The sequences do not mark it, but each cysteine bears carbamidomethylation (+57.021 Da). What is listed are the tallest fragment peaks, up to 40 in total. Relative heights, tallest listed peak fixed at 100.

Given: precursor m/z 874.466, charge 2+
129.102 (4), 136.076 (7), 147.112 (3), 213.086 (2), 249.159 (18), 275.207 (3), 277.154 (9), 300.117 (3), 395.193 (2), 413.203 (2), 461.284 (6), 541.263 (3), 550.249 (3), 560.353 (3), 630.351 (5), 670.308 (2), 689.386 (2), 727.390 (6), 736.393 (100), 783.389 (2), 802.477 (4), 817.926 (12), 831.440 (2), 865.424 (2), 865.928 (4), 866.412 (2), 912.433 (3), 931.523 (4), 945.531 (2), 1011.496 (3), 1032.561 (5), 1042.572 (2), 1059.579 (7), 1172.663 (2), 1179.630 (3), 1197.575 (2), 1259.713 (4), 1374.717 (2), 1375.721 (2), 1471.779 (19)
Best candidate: IYPDSIQELEVWKK
Estimated confidence: secure
PTMs: none
Monoisotopic mass: 1746.9192 Da
Matched intensity: 84%
Cleavages seen: 13 of 13
Observed mass: 1746.917 Da
Order not shown by the fragments: none
Identified fragments: y1-H2O 129.102, Y immonium 136.076, y1 147.112, internal PD 213.086, a2 249.159, y2 275.207, b2 277.154, internal PDS 300.117, internal PDSI 413.203, y3 461.284, internal PDSIQ 541.263, y4 560.353, y10^2 630.351, y5 689.386, y12-H2O^2 727.390, y12^2 736.393, y6 802.477, y13^2 817.926, y7 931.523, y8 1059.579, y9 1172.663, y11 1374.717, y11 13C 1375.721, y12 1471.779

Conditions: Conditions of this sample: run type: standard. Fragmentation mode: HCD. Origin: chemical peptide synthesis.